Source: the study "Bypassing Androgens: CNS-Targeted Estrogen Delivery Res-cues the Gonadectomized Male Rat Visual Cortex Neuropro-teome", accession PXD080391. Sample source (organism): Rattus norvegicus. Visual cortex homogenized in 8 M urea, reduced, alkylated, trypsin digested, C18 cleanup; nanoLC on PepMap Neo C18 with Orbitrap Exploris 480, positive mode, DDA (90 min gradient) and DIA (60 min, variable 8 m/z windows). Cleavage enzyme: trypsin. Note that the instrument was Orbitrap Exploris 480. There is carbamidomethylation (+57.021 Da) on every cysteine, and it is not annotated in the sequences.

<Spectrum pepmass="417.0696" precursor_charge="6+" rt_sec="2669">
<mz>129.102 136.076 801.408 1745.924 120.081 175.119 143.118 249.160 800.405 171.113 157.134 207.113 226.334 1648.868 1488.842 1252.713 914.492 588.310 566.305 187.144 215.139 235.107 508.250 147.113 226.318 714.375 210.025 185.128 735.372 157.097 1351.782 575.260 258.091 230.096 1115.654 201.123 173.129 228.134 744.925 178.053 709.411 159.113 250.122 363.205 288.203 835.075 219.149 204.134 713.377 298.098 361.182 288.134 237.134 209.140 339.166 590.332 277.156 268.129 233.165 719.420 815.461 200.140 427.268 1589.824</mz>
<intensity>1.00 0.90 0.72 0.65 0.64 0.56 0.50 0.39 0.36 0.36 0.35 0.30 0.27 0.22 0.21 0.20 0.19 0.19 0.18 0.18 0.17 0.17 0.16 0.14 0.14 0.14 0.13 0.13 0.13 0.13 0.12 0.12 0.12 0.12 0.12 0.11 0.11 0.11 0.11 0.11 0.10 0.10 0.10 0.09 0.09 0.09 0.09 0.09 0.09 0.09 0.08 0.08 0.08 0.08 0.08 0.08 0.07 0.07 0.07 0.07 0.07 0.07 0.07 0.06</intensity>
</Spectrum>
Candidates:
#1 GVLGGALAIPCHVHHLRPPPSRR | 0.90
Formula: C110H181N39O26S
Calculated monoisotopic mass: 2496.3761 Da
Error: -0.9 ppm
Bond coverage: 9 of 22
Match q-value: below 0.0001
Protein's organism: Rattus norvegicus
Measured neutral mass: 2496.374 Da
Order taken from the database: G1-V2, L3-I9, H15-R17, P18-R22
Peaks accounted for: y1 175.119, y6 709.411, y9 1115.654, y10 1252.713, y11 1351.782, y12 1488.842, y12²⁺ 744.925, y13 1648.868, y14 1745.924, b2 157.097, a2 129.102, internal LGG 228.134